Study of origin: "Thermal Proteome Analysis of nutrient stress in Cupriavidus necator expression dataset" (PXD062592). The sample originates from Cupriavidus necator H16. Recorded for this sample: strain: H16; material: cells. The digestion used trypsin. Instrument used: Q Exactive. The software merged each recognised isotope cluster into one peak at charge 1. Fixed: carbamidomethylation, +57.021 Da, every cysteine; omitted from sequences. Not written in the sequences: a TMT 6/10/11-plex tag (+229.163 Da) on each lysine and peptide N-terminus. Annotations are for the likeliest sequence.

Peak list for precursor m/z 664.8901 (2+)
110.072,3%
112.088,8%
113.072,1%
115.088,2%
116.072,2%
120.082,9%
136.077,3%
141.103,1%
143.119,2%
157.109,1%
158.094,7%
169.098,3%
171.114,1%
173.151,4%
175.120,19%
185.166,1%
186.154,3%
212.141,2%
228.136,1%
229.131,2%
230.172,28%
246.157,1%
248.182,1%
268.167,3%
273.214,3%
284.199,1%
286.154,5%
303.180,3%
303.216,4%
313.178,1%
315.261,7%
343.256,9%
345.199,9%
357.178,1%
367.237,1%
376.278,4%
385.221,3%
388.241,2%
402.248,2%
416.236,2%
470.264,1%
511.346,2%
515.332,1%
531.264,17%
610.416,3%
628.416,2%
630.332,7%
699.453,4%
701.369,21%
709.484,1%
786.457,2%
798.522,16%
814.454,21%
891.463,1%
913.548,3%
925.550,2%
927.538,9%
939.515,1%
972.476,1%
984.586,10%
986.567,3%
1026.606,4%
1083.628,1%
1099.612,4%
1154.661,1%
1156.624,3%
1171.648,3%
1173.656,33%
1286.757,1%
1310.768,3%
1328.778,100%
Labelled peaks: 175.120 y1; 246.157 y2; 303.180 y3; 402.248 y4; 515.332 y5; 628.416 y6; 699.453 y7; 798.522 y8; 913.548 y9; 984.586 y10; 345.199 b1; 416.236 b2; 531.264 b3; 630.332 b4; 701.369 b5; 814.454 b6; 927.538 b7; 1026.606 b8; 1083.628 b9; 1154.661 b10; 157.109 y1-H2O; 158.094 y1-NH3; 229.131 y2-NH3; 286.154 y3-NH3; 385.221 y4-NH3; 388.241 a2; 786.457 a6; 1328.778 p; 228.136 internal VGA; 284.199 internal VAL; 357.178 internal ADVA; 112.088 immonium R-NH3; 230.172 whole tag
Proposed peptide: DADVALLVGAR, confident
Formula: C55[13C]4H102N15[15N]O18
Mass error: -0.5 ppm
Bonds covered: 10 of 10